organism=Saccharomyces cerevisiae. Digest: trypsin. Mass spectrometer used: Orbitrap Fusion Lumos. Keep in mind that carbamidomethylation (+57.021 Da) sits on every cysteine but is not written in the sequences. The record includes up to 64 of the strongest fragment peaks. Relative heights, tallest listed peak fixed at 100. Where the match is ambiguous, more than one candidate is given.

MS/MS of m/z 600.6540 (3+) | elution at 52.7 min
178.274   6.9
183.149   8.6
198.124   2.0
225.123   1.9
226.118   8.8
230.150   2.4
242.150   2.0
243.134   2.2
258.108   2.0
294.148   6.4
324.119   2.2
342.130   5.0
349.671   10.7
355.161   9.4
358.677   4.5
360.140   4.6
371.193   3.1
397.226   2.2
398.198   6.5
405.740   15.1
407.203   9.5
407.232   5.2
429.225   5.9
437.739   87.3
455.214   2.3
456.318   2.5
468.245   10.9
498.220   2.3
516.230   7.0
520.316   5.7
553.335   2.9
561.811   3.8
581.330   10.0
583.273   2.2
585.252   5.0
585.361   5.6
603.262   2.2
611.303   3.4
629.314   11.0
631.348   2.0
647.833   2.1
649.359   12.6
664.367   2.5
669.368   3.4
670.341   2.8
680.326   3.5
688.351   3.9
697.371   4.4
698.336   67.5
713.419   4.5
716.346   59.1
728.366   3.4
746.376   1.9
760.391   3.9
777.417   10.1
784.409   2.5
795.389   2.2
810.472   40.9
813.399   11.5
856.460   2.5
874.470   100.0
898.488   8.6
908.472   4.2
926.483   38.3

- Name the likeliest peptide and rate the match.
  KEEEISPIPQELLM(ox)K
Est. probability: 0.99

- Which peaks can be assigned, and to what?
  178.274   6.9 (unknown)
183.149   8.6 (unknown)
198.124   2.0 (int. PQ-28)
225.123   1.9 (int. EI-18)
226.118   8.8 (int. PQ)
230.150   2.4 (a2)
242.150   2.0 (unknown)
243.134   2.2 (int. EI)
258.108   2.0 (int. QE)
294.148   6.4 (y2)
324.119   2.2 (unknown)
342.130   5.0 (unknown)
349.671   10.7 (b6-18^2+)
355.161   9.4 (int. PQE)
358.677   4.5 (b6^2+)
360.140   4.6 (unknown)
371.193   3.1 (int. QEL)
397.226   2.2 (unknown)
398.198   6.5 (b7-18^2+)
405.740   15.1 (y7-64^2+)
407.203   9.5 (b7^2+)
407.232   5.2 (y3)
429.225   5.9 (y7-17^2+)
437.739   87.3 (y7^2+)
455.214   2.3 (unknown)
456.318   2.5 (y4-64)
468.245   10.9 (int. IPQE)
498.220   2.3 (b4-18)
516.230   7.0 (b4)
520.316   5.7 (y4)
553.335   2.9 (unknown)
561.811   3.8 (unknown)
581.330   10.0 (int. PQELL)
583.273   2.2 (unknown)
585.252   5.0 (unknown)
585.361   5.6 (y5-64)
603.262   2.2 (unknown)
611.303   3.4 (b5-18)
629.314   11.0 (b5)
631.348   2.0 (y5-18)
647.833   2.1 (unknown)
649.359   12.6 (y5)
664.367   2.5 (unknown)
669.368   3.4 (unknown)
670.341   2.8 (unknown)
680.326   3.5 (unknown)
688.351   3.9 (a6)
697.371   4.4 (b12^2+)
698.336   67.5 (b6-18)
713.419   4.5 (y6-64)
716.346   59.1 (b6)
728.366   3.4 (int. PQELLM(ox))
746.376   1.9 (unknown)
760.391   3.9 (y6-17)
777.417   10.1 (y6)
784.409   2.5 (unknown)
795.389   2.2 (b7-18)
810.472   40.9 (y7-64)
813.399   11.5 (b7)
856.460   2.5 (y7-18)
874.470   100.0 (y7)
898.488   8.6 (a8)
908.472   4.2 (b8-18)
926.483   38.3 (b8)

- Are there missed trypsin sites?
  Missed after K1; count 1.